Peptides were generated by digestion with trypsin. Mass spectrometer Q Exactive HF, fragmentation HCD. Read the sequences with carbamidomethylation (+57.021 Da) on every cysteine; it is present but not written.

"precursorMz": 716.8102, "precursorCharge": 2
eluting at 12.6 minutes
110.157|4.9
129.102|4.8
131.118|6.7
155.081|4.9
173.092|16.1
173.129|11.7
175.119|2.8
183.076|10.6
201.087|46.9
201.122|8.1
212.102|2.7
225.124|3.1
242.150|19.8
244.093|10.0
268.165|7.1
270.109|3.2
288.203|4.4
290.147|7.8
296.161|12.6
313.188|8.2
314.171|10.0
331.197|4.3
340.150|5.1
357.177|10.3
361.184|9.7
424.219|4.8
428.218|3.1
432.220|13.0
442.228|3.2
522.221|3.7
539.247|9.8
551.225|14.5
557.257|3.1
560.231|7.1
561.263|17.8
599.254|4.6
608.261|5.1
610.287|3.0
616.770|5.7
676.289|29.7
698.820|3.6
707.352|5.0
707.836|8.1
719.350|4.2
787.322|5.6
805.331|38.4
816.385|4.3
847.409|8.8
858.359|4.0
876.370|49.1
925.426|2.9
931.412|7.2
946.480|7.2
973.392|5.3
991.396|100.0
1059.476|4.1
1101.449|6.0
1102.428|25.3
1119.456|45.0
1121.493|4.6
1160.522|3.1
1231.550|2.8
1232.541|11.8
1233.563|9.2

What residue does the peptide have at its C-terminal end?
Aspartate, symbol D.

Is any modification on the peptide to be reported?
No.

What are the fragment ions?
y(2) at 290.147, y(3) at 361.184, y(4) at 432.220, y(5) at 561.263, y(6) at 676.289, y(7) at 805.331, y(8) at 876.370, y(9) at 991.396, y(10) at 1119.456, y(10)^2 at 560.231, y(11) at 1232.541, y(11)^2 at 616.770, b(2) at 201.087, b(3) at 314.171, b(4) at 442.228, b(5) at 557.257, y(7)-18 at 787.322, y(8)-18 at 858.359, y(9)-18 at 973.392, y(10)-18 at 1101.449, y(10)-17 at 1102.428, y(10)-18^2 at 551.225, y(11)-17^2 at 608.261, b(2)-18 at 183.076, b(3)-18 at 296.161, b(4)-18 at 424.219, b(5)-18 at 539.247, b(6)-18 at 610.287, a(2) at 173.092, int(LQ) at 242.150, int(QD) at 244.093, int(ALQ) at 313.188, int(LQD) at 357.177

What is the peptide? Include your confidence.
EALQDAEDEAARD
How sure: 0.99
Looks chimeric with: TVDTAVQSCPTVR (2+), giving y(1) at 175.119, b(2) at 201.122, y(6) at 719.350, y(7) at 847.409, y(8) at 946.480, b(10) at 1059.476, b(11) at 1160.522